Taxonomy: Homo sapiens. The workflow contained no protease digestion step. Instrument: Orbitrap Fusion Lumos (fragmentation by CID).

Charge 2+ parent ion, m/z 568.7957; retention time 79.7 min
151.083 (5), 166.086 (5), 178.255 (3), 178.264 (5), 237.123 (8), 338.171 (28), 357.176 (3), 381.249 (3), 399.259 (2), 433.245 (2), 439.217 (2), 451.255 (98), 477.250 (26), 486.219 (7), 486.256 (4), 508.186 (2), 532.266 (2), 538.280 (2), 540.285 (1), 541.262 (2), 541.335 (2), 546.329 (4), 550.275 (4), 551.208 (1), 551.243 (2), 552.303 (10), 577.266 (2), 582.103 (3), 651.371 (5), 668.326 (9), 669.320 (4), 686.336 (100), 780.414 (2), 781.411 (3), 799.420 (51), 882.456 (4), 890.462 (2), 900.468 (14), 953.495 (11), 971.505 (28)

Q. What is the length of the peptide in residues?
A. It has 10 residues.

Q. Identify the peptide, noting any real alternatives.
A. VEQESLLTAF
How sure: firm

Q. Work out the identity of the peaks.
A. y1 at 166.086 | y2 at 237.123 | y3 at 338.171 | y4 at 451.255 | y6 at 651.371 | y7 at 780.414 | b3 at 357.176 | b4 at 486.219 | b6 at 686.336 | b7 at 799.420 | b8 at 900.468 | b9 at 971.505 | y4-H2O at 433.245 | y5-H2O at 546.329 | y8-H2O at 890.462 | b6-H2O at 668.326 | b7-H2O at 781.411 | b8-H2O at 882.456 | b9-H2O at 953.495 | int(LLTA) at 399.259

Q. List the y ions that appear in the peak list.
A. y1, y2, y3, y4, y6 and y7.

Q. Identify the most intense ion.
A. mz=686.336; ion=b6; description=the first 6 residues (VEQESL), charge 1+

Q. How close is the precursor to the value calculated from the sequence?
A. The calculated m/z comes out at 568.7953, for an error of +0.7 ppm.